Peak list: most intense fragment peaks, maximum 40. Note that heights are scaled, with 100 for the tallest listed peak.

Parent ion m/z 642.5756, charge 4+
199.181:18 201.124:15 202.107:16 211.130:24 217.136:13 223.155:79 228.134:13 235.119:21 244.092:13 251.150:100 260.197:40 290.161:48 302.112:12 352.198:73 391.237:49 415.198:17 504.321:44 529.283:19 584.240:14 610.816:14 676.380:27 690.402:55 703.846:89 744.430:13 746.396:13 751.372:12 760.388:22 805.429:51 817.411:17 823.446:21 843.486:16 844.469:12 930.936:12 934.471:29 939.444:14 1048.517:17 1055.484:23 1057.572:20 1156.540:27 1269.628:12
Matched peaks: y2 +LK (260.197), y3 +M (391.237), y4 +L (504.321), y5 +W (690.402), y6 +D (805.429), y7 +E (934.471), y8 +N (1048.517), b2 +HI (251.150), b3 +T (352.198), b7 (676.380), b8 +F (823.446), b10++ +PH (529.283), b11++ +Y (610.816), b13++ +GE (703.846), b14++ +I (760.388), b15++ +N (817.411), b17++ +ED (939.444), b17-NH3++ (930.936), a2 (223.155), int(IN) (228.134), int(PH) (235.119), int(NE) (244.092), int(DW) (302.112), int(DWL) (415.198)
Proposed sequence: HITPLGGFPHYGEINEDWLMLK
Probability correct: 99%
Modifications: none | Formula: C120H175N29O32S | Mass error: +2.1 ppm | Intensity explained: 74% | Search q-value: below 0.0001 | Species: Ectocarpus siliculosus | Observed mass: 2566.273 Da | Order not fixed by the main ion series: H1-I2, P4-G7, P9-H10, G12-E13, L21-K22

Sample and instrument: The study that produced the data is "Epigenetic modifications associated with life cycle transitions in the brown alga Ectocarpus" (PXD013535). Taxon: Ectocarpus siliculosus. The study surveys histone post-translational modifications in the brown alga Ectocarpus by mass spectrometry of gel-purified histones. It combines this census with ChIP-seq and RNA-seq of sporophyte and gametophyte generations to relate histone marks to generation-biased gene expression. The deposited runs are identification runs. Experimental condition: strain: Ec32; material: histones from isolated nuclei; extract: acid-extracted histones, SDS-PAGE gel band, protease digest. enzyme=trypsin. Fragment spectra were generated by HCD and measured on Q Exactive HF-X.